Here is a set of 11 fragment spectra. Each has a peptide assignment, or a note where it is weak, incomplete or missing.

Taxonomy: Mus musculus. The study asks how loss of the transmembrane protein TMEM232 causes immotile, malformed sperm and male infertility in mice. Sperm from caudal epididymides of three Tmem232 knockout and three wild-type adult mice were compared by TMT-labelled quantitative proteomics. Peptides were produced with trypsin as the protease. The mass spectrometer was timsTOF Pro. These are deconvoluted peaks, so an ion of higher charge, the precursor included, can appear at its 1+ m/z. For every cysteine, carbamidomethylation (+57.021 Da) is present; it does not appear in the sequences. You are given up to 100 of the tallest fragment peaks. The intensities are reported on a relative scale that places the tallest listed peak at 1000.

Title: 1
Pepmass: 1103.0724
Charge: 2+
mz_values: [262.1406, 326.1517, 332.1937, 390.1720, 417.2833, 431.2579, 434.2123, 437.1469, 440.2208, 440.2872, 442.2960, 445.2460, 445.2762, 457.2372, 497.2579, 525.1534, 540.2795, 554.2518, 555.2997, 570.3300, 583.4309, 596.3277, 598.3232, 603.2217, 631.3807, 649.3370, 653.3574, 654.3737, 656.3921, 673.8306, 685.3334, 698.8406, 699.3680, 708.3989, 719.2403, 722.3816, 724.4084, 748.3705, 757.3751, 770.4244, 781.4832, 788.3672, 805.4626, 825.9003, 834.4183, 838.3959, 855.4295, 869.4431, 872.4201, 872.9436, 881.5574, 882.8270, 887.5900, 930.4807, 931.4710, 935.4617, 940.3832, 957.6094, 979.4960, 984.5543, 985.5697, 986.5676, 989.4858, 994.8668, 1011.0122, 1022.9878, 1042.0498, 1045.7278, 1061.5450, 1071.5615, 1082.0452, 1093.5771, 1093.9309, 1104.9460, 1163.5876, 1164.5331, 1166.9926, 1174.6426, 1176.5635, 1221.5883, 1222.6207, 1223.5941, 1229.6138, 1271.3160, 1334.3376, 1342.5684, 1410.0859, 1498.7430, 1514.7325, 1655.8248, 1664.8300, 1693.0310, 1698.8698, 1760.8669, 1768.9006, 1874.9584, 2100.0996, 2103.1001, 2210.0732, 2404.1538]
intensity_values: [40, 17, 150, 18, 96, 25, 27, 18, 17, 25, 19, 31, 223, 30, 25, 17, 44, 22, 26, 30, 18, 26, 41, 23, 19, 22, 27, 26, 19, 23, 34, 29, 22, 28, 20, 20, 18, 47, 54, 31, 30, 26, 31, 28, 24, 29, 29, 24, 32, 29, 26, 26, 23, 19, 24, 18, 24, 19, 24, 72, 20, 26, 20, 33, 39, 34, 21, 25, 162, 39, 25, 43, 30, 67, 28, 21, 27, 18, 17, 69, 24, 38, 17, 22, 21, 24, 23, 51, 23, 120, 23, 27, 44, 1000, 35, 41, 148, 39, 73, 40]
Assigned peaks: y14 at 1221.59 | y19 at 1760.87 | y21²⁺ +FL at 1011.01 | b3 +ALF at 332.19 | b4 +L at 445.28 | b7 +PPM at 770.42 | b9 +TL at 984.55 | b20²⁺ at 979.50 | b22 +AA at 2100.10 | y11-H2O at 872.42 | a4 at 417.28 | internal PPM at 326.15 | internal PPMTL at 540.28
Ranking: {"ALFLPPMTLPPHGPASGSSVAAS": "probable, 90%"}
Modifications: none; Bond coverage: 7 of 22

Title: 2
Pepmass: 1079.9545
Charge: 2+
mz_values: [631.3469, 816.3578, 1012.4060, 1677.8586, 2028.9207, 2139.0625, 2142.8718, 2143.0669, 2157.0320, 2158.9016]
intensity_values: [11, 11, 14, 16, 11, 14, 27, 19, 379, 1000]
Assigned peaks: p at 2158.90
Ranking: {"FLNNSTEHQCMQEFMDK": "possible, 60%", "none of these": "possible, 40%"}

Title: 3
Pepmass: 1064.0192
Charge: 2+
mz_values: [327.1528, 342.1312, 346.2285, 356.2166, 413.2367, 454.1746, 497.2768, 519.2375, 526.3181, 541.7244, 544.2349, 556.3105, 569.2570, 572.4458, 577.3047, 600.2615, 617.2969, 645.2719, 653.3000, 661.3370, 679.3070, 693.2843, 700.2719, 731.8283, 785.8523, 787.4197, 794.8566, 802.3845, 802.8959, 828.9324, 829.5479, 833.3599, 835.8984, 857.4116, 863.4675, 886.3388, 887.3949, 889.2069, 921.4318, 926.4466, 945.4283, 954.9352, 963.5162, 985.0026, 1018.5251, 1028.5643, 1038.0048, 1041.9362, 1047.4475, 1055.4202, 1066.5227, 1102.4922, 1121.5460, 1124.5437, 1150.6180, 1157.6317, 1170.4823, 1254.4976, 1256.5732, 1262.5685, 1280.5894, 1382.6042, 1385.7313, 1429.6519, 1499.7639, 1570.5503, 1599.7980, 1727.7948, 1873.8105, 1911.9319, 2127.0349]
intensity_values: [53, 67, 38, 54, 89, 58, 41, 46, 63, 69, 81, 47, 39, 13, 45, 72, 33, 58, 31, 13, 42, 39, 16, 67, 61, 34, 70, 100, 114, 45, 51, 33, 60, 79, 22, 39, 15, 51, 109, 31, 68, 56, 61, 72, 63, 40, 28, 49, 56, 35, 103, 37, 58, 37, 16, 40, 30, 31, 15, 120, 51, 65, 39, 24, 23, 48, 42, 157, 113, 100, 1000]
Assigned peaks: y7 at 787.42 | y9 +LQ at 1028.56 | y16 at 1911.93 | b6 at 645.27 | b9-NH3²⁺ at 541.72 | p at 2127.03
Ranking: {"SQADKDYYQLQAVLEAER": "possible, 60%", "none of these": "possible, 40%"}

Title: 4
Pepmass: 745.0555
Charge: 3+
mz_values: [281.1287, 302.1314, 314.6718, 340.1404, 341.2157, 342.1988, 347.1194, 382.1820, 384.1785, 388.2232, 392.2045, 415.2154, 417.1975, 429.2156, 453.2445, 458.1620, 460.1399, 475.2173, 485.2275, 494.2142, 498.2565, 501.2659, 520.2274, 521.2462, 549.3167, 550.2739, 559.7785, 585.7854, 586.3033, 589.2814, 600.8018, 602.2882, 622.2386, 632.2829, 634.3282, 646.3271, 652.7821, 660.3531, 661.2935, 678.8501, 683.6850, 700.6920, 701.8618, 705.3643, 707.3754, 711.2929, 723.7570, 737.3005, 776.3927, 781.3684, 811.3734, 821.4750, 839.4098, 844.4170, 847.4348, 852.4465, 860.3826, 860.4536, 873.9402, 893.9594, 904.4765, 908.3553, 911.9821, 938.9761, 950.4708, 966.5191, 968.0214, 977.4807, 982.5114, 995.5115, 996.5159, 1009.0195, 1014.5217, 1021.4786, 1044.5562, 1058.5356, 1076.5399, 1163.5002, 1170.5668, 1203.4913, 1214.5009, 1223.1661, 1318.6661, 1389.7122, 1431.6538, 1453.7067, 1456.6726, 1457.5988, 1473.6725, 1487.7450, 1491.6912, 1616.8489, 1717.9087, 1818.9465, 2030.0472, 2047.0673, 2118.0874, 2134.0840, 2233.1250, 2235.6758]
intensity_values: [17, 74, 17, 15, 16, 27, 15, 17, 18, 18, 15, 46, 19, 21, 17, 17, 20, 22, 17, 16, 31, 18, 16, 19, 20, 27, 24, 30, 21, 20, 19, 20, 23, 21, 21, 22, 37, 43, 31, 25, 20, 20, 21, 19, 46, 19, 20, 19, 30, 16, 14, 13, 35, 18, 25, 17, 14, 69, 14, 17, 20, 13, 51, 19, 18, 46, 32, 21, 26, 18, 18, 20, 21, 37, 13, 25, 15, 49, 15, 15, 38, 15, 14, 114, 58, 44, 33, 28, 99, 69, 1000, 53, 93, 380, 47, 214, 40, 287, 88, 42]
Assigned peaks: y11 at 1318.67 | y12 +A at 1389.71 | y14 +NL at 1616.85 | y15 +T at 1717.91 | y16 +T at 1818.95 | y17²⁺ +L at 966.52 | y18 +D at 2047.07 | y19 +S at 2134.08 | b3 +VSD at 302.13 | b4 +L at 415.22 | b13 at 1431.65 | y18-NH3 at 2030.05 | y19-H2O²⁺ at 1058.54 | b5-H2O at 498.26 | internal SDLT at 417.20
Ranking: {"VSDLTTNLAEEEEKAKNLTK": "probable, 90%"}
Modifications: none; Bond coverage: 9 of 19

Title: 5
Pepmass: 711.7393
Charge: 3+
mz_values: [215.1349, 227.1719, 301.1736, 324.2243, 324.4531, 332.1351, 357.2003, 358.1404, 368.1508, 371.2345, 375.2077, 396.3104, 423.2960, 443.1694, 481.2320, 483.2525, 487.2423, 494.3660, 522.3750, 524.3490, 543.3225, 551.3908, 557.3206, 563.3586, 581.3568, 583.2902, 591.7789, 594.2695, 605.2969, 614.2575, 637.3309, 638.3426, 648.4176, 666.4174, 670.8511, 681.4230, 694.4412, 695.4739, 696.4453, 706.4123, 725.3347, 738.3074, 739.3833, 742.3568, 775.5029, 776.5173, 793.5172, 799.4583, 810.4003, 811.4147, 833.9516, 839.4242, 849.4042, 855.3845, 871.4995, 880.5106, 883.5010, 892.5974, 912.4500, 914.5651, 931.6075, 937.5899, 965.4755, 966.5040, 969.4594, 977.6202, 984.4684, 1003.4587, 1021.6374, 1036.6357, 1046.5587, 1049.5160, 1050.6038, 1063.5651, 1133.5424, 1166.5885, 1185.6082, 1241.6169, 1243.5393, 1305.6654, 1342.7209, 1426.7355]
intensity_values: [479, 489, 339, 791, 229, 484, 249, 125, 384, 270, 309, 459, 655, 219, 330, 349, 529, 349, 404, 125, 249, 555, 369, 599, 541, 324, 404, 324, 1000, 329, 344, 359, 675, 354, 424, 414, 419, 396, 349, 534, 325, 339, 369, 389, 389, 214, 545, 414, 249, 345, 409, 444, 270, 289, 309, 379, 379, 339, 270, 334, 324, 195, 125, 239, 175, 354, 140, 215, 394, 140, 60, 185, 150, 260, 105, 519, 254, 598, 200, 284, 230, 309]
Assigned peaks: y3 +PMK at 375.21 | y5 +TE at 605.30 | y6 +H at 742.36 | y8 +EL at 984.47 | y11 +GSL at 1241.62 | y12²⁺ +V at 670.85 | b3 +ELK at 371.23 | b5 +PI at 581.36 | b6 +I at 694.44 | b7 +V at 793.52 | b8 +V at 892.60 | b10 +GS at 1036.64 | y6-NH3 at 725.33 | y10-H2O at 1166.59 | b5-H2O at 563.36 | b7-H2O at 775.50 | b9-H2O at 931.61 | b16-NH3²⁺ at 871.50 | a2 at 215.13 | internal EPM at 358.14 | internal PIIV at 423.30
Ranking: {"ELKPIIVVGSLELHTEPMK": "confident, 99%"}
Modifications: none; Bond coverage: 10 of 18

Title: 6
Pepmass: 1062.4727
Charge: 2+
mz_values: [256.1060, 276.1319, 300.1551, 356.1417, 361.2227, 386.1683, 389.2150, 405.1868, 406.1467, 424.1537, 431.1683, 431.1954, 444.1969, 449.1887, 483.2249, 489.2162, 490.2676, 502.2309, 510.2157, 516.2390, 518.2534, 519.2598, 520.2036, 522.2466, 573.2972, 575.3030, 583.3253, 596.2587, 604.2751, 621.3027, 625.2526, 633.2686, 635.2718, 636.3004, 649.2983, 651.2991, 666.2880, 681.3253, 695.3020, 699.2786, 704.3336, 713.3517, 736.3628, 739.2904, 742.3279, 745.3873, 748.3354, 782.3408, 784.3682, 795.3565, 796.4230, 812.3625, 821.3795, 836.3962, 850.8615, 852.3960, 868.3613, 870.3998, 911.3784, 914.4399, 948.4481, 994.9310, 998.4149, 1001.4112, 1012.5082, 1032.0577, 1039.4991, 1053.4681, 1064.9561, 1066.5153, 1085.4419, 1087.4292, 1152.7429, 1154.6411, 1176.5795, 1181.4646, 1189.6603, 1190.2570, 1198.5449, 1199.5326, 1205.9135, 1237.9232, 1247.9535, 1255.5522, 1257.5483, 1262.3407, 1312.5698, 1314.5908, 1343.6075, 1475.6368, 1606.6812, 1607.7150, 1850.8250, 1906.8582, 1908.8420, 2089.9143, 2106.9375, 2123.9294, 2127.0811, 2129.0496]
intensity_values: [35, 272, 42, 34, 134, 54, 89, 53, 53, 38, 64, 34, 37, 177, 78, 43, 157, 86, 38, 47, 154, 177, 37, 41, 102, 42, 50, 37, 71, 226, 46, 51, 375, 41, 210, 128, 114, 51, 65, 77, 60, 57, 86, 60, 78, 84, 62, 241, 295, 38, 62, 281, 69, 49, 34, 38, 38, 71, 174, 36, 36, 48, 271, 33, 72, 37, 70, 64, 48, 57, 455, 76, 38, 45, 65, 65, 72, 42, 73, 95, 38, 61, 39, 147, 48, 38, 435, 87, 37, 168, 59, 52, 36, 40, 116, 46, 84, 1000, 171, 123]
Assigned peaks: y3 +CNR at 449.19 | y4 +W at 635.27 | y5 +F at 782.34 | y6 +E at 911.38 | y7 +S at 998.41 | y8 +S at 1085.44 | y9 +L at 1198.54 | y10 +G at 1255.55 | y11 +G at 1312.57 | y12 +Y at 1475.64 | y13 +M at 1606.68 | y14²⁺ +E at 868.36 | b3 +FAG at 276.13 | b4 +L at 389.22 | b5 +E at 518.25 | b6 +M at 649.30 | b7 +Y at 812.36 | b10 +GGL at 1039.50 | a4 at 361.22 | a5 at 490.27 | a6 at 621.30 | a7 at 784.37 | p-H2O²⁺ at 1053.47 | p at 2123.93 | internal GLE at 300.16 | internal EMY at 424.15 | internal GLEM at 431.20
Ranking: {"FAGLEMYGGLSSEFWCNR": "confident, 99%"}
Modifications: only the fixed ones; Bond coverage: 13 of 17

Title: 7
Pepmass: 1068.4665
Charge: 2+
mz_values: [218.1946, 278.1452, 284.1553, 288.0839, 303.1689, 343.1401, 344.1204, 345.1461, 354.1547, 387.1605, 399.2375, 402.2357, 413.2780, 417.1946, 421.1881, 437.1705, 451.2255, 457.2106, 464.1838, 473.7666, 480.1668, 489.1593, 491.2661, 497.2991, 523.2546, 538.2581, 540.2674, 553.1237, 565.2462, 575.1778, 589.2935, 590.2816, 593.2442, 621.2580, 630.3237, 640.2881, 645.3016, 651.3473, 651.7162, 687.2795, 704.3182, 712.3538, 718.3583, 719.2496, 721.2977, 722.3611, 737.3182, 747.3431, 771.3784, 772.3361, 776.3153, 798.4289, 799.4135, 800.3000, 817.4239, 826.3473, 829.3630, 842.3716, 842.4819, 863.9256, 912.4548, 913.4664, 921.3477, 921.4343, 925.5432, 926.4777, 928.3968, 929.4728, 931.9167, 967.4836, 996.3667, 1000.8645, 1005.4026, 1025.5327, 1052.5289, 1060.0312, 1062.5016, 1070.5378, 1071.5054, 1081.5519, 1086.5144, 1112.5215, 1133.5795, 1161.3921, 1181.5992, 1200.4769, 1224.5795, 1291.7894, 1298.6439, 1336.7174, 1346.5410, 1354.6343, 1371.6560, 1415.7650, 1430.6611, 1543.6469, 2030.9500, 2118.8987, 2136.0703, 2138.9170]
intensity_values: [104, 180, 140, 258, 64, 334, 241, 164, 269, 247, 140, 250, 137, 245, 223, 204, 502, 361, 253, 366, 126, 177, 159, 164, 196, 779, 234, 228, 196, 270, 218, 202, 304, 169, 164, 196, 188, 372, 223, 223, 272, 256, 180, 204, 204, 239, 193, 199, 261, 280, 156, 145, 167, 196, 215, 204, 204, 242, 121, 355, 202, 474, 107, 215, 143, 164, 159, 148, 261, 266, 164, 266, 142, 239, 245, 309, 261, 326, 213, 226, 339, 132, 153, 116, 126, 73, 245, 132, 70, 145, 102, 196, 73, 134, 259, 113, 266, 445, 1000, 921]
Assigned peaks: y3 +FER at 451.23 | y4 +S at 538.26 | y5 +L at 651.35 | y6 +F at 798.43 | y7 +N at 912.45 | y8 +I at 1025.53 | y12²⁺ at 772.34 | b5 at 593.24 | b8 +NCE at 996.37 | b3-H2O at 343.14 | a5 at 565.25
Ranking: {"LSCMTNCEDINFLSFER": "probable, 90%"}
Modifications: only the fixed ones; Bond coverage: 8 of 16

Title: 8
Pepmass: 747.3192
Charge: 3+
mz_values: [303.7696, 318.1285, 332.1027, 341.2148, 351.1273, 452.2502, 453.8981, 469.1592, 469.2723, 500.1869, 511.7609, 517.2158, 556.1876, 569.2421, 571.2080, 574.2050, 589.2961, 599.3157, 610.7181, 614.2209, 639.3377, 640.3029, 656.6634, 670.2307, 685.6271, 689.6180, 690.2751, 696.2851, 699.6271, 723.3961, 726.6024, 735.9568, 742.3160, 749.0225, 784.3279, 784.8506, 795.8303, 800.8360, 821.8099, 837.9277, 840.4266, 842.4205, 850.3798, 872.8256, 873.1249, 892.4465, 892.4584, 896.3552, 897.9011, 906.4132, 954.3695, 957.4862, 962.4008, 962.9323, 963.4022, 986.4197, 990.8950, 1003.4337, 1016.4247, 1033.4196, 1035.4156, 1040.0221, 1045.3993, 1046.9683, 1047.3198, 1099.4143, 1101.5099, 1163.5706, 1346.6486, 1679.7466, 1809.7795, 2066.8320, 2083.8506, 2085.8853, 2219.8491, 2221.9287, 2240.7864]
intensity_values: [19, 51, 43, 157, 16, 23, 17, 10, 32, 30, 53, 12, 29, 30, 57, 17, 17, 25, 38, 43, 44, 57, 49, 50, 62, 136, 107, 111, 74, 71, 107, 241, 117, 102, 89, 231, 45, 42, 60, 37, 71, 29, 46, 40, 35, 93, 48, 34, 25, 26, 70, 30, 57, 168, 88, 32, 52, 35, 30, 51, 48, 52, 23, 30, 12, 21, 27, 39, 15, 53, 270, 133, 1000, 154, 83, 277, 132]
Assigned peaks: y3 +PPK at 341.21 | y4 +Q at 469.27 | y7 +QGW at 840.43 | y13²⁺ at 784.33 | y15 +NQ at 1809.78 | y16²⁺ +N at 962.40 | y17 +C at 2083.85 | b10²⁺ at 571.21 | y4-NH3 at 452.25 | y17-NH3 at 2066.83 | internal GNCH at 469.16
Ranking: {"GVCNNQGNCHCVQGWQPPK": "probable, 90%"}
Modifications: only the fixed ones; Bond coverage: 8 of 18

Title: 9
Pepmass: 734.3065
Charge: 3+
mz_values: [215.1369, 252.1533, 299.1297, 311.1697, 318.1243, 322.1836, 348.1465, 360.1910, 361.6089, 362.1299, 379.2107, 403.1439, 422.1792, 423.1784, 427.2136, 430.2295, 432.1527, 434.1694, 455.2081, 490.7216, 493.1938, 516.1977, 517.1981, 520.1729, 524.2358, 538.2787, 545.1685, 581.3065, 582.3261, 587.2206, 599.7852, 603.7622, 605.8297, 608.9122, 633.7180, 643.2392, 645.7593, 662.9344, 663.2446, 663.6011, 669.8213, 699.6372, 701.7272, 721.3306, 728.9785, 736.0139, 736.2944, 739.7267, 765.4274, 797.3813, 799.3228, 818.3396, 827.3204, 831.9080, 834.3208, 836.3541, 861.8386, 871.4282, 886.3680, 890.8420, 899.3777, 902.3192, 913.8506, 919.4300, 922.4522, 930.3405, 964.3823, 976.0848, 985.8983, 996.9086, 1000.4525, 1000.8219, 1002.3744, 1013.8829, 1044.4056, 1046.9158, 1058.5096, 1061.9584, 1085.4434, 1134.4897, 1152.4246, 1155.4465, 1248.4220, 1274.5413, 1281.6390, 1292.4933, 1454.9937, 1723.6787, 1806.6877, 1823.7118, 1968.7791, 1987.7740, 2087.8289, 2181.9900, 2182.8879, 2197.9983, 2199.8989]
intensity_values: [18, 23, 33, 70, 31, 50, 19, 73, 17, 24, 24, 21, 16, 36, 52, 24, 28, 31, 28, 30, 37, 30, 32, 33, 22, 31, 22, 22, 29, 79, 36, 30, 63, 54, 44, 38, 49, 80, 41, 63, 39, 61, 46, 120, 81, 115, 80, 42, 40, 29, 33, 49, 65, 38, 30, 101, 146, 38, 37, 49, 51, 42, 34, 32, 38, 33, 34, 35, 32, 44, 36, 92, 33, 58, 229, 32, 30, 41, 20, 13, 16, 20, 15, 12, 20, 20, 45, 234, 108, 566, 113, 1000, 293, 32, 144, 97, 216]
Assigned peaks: y3 +SCR at 422.18 | y6 +GEL at 721.33 | y7 +D at 836.35 | y11²⁺ at 645.76 | y15²⁺ at 861.84 | y16 +T at 1823.71 | y17³⁺ +Y at 662.93 | y18 +T at 2087.83 | y18²⁺ at 1044.41 | b2 +LT at 215.14 | y2-NH3 at 318.12 | y7-H2O at 818.34 | y16-NH3 at 1806.69 | y17-H2O at 1968.78 | b3-H2O at 360.19
Ranking: {"LTYTSTDEHDAMDGELSCR": "probable, 90%"}
Modifications: only the fixed ones; Bond coverage: 8 of 18

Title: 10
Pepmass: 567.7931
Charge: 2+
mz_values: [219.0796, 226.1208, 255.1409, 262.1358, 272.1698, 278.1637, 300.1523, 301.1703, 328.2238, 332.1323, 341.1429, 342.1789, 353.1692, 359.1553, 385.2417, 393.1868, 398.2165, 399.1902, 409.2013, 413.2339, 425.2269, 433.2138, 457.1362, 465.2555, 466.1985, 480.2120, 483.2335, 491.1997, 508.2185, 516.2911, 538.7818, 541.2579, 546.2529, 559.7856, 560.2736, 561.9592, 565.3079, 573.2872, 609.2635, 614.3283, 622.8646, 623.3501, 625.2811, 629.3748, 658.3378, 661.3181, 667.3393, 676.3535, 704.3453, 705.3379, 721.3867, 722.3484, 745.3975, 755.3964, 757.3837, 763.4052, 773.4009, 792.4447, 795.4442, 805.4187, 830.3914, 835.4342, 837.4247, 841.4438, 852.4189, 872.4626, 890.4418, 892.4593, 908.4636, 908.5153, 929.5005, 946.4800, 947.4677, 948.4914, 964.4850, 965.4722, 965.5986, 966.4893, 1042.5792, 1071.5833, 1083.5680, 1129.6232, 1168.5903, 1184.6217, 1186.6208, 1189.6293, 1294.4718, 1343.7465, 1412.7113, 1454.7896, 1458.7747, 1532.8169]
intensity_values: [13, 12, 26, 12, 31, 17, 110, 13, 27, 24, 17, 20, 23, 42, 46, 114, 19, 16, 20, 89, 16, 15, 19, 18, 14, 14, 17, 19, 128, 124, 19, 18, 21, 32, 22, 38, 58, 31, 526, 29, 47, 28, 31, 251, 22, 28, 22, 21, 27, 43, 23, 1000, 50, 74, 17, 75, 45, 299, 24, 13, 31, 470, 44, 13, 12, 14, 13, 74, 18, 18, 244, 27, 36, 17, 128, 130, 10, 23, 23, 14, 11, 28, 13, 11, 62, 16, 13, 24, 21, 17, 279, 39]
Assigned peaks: y3 +MSR at 393.19 | y4 +D at 508.22 | y5 +T at 609.26 | y6 +L at 722.35 | y7 +I at 835.43 | y8 +E at 964.49 | b3 +GLE at 300.15 | b4 +I at 413.23 | y4-NH3 at 491.20 | y6-H2O at 704.35 | y6-NH3²⁺ at 353.17 | y8-H2O at 946.48 | y8-NH3 at 947.47 | a4 at 385.24 | internal MS at 219.08 | internal ILT at 328.22
Ranking: {"GLEILTDMSR": "probable, 90%"}
Modifications: none; Bond coverage: 6 of 9

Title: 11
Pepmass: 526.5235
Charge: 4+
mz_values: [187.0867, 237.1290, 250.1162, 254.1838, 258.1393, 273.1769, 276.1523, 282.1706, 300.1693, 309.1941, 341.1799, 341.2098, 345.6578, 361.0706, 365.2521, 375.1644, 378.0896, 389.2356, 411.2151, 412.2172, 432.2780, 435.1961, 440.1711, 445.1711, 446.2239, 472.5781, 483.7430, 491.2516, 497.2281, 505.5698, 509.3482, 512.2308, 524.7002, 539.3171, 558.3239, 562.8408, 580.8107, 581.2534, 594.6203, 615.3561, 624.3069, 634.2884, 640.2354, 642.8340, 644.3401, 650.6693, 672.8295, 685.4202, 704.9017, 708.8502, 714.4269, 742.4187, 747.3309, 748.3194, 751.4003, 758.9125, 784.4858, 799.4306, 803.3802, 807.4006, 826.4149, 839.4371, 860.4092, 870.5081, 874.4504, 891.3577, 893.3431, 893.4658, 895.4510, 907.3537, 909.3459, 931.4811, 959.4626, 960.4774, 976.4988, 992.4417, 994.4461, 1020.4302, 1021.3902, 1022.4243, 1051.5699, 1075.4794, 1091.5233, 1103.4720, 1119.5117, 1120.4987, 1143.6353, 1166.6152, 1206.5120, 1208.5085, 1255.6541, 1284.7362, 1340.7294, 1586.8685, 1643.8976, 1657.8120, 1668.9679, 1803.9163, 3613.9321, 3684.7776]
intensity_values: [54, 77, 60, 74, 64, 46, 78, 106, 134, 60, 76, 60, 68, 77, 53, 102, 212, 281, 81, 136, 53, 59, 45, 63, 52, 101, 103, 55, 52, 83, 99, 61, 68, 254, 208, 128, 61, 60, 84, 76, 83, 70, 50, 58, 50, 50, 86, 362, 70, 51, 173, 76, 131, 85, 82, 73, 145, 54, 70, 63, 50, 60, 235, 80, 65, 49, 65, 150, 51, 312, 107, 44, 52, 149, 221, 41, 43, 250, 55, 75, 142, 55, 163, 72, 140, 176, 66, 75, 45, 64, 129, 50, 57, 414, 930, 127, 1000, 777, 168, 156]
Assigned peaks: y2 +EK at 276.15 | y3 +L at 389.24 | y6 +KPA at 685.42 | y7 +V at 784.49 | y13 at 1586.87 | y14 +G at 1643.90 | y15 +C at 1803.92 | b2 +LW at 300.17 | b9 at 1206.51 | y2-H2O at 258.14 | y5-H2O at 539.32 | y15-H2O²⁺ at 893.47 | internal CGC at 378.09
Ranking: {"LWCGCFRPELVKPALEK": "confident, 99%"}
Modifications: only the fixed ones; Bond coverage: 8 of 16